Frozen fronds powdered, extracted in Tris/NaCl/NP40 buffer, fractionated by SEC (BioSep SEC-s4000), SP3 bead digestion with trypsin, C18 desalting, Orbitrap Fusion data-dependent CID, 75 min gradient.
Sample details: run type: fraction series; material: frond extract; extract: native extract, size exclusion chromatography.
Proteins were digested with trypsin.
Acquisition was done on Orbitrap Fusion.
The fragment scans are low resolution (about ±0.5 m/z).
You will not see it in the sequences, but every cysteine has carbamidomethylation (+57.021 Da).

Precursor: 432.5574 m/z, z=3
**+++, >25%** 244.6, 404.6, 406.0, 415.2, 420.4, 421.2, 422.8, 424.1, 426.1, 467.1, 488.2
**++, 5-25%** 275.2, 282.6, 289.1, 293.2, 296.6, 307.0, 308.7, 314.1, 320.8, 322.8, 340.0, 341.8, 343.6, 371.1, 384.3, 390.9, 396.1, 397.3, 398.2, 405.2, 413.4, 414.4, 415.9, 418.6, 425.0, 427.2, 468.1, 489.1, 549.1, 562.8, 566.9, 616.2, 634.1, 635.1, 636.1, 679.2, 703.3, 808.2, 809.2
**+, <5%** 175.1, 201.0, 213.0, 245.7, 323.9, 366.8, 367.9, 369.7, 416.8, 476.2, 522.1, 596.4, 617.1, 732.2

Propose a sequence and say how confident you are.
KAPVAPDEPSER, 99%

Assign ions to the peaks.
175.1 (y1), 244.6 (y4^2), 282.6 (b6^2), 340.0 (b7^2), 366.8 (y6^2), 390.9 (y3), 404.6 (b8^2), 415.2 (y7^2), 467.1 (b5), 468.1 (b5 iso1), 488.2 (y4), 489.1 (y4 iso1), 679.2 (b7), 732.2 (y6), 808.2 (b8), 809.2 (b8 iso1)

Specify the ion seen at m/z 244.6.
m/z: 244.6 | Ion: y4^2 | Description: the last 4 residues (PSER), charge 2+

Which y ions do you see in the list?
y1, y3, y4, y6 and y7.